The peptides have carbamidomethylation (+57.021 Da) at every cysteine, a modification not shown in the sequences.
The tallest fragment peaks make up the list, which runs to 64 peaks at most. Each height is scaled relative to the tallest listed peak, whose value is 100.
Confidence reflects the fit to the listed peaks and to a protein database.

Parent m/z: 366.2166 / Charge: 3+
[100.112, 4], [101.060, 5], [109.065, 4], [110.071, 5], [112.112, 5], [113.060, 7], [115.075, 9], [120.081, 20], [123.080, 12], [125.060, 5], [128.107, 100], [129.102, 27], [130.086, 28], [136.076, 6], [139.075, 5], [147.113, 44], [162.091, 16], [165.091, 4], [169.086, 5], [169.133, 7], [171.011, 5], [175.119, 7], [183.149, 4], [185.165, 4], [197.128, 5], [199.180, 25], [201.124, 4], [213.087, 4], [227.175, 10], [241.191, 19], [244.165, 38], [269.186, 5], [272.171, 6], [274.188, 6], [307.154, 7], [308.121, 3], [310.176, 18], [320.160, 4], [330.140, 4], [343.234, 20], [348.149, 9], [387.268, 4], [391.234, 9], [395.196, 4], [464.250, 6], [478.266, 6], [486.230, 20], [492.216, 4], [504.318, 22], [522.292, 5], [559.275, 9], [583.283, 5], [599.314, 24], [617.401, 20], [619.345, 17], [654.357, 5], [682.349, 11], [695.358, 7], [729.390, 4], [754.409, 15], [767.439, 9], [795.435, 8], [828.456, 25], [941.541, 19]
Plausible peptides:
#1 [Acetyl]-ILVDRDPVK	80%
Precursor neutral mass: 1095.628 Da
Assignments: 147.113 y1, 343.234 y3, 729.390 y6, 828.456 y7, 941.541 y8, 269.186 b2, 754.409 b6, 129.102 y1-H2O, 130.086 y1-NH3, 128.107 a1, 241.191 a2, 486.230 internal VDRD

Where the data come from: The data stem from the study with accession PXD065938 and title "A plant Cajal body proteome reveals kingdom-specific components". Sample species: Nicotiana benthamiana. Sample details: material: leaf nuclear fractions and isolated Cajal bodies; extract: fluorescence-activated sorted nuclei and particles, crosslink reversed; method: label-free, Orbitrap Exploris 480, top20 HCD; pooled peak list. The digest was prepared with trypsin. The software merged each recognised isotope cluster into one peak at charge 1.